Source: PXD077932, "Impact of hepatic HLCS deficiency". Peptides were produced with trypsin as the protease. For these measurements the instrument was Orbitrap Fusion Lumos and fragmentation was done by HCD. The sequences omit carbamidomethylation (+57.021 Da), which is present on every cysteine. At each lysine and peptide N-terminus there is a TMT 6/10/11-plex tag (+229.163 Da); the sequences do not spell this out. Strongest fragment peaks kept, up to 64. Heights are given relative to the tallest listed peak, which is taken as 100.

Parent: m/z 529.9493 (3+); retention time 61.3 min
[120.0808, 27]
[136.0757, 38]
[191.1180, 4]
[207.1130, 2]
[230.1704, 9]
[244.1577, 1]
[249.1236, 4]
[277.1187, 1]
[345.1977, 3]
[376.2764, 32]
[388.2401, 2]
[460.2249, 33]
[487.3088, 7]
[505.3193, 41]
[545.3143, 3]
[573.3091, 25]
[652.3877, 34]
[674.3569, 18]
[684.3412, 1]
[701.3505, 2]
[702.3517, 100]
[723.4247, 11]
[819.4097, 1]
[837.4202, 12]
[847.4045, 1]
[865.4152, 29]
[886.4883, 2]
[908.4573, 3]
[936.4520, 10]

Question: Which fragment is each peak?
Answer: y1+ +K (376.2764) | y2+ +E (505.3193) | y3+ +F (652.3877) | y4+ +A (723.4247) | y5+ +Y (886.4883) | b1+ +D (345.1977) | b2+ +D (460.2249) | b3+ +L (573.3091) | b4+ +E (702.3517) | b5+ +Y (865.4152) | b6+ +A (936.4520) | y2-H2O+ (487.3088) | y2-H2O++ (244.1577) | b4-H2O+ (684.3412) | b5-H2O+ (847.4045) | a3+ (545.3143) | a4+ (674.3569) | a5+ (837.4202) | a6+ (908.4573) | internal FE-CO (249.1236) | internal FE (277.1187) | Imm-F (120.0808) | Imm-Y (136.0757) | whole tag (230.1704)

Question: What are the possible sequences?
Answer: DDLEYAFEK
Estimated confidence: 99%

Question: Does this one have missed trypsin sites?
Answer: None.

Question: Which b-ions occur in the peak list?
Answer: b1, b2, b3, b4, b5 and b6.

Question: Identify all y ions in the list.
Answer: y1, y2, y3, y4 and y5.